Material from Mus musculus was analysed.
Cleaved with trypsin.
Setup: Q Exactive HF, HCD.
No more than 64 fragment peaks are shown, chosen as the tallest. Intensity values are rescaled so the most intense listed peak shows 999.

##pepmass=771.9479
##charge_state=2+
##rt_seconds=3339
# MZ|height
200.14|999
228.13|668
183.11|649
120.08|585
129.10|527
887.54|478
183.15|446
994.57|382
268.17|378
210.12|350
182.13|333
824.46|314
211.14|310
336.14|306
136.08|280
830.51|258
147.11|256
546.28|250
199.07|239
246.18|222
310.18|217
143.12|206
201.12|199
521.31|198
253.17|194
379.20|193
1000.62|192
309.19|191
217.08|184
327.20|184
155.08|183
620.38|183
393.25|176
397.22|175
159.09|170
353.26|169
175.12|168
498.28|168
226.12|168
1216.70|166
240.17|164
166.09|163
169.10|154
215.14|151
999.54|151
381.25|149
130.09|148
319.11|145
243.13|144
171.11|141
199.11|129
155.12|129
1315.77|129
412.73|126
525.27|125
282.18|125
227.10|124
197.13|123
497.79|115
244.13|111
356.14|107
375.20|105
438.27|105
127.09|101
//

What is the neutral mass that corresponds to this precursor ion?
Neutral mass: 1541.881 Da; formula: (m/z − 1.00728) × 2.

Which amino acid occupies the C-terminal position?
K = lysine.

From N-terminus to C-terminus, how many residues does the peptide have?
The peptide is 14 residues long.

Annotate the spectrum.
mz,ion
147.11,y1 +K
246.18,y2 +V
393.25,y3 +F
521.31,y4 +Q
620.38,y5 +V
830.51,y7 +PI
887.54,y8 +G
1000.62,y9 +L
1216.70,y11 +SE
1315.77,y12 +V
228.13,b2 +QV
327.20,b3 +V
129.10,y1-H2O
130.09,y1-NH3
210.12,b2-H2O
309.19,b3-H2O
310.18,b3-NH3
525.27,b5-H2O
200.14,a2
268.17,internal LGP
375.20,internal VQF
381.25,internal LGPI
438.27,internal PIVQ
120.08,imm. F

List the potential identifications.
QVVSELGPIVQFVK, 0.99

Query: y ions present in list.
y1, y2, y3, y4, y5, y7, y8, y9, y11 and y12.

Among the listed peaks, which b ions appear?
b2 and b3.

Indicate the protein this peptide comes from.
Metaxin-2 (Mtx2, O88441), residues 80 to 93.

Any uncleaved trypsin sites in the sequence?
No.